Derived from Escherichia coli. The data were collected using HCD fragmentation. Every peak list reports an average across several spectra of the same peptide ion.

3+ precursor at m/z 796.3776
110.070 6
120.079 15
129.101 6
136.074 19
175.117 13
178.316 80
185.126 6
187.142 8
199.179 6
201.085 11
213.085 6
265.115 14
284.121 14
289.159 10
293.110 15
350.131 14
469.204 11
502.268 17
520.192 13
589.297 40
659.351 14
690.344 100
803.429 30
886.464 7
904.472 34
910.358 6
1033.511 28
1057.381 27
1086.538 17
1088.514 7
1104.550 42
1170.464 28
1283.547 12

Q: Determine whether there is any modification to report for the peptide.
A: Yes, record deamidation on N7 and oxidation on M10.

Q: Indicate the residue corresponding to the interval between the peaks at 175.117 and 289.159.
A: The gap comes to 114.042. The residue that fits is asparagine (N), residue mass 114.043.

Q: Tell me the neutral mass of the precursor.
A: Neutral mass: 2386.111 Da; formula: (m/z − 1.00728) × 3.

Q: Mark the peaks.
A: 175.117 -> y_1, 289.159 -> y_2, 502.268 -> y_4, 589.297 -> y_5, 690.344 -> y_6, 803.429 -> y_7, 904.472 -> y_8, 1033.511 -> y_9, 1104.550 -> y_10, 293.110 -> b_2, 350.131 -> b_3, 1057.381 -> b_10, 1170.464 -> b_11, 1283.547 -> b_12, 886.464 -> y_8-H2O, 1086.538 -> y_10-H2O, 265.115 -> a_2, 185.126 -> internal IA, 201.085 -> internal AE, 213.085 -> internal PN(deam), 120.079 -> imm. F, 136.074 -> imm. Y

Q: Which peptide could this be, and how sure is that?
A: {"YEGFGPN(deam)GSM(ox)IIAETLTSNVNR": 0.99}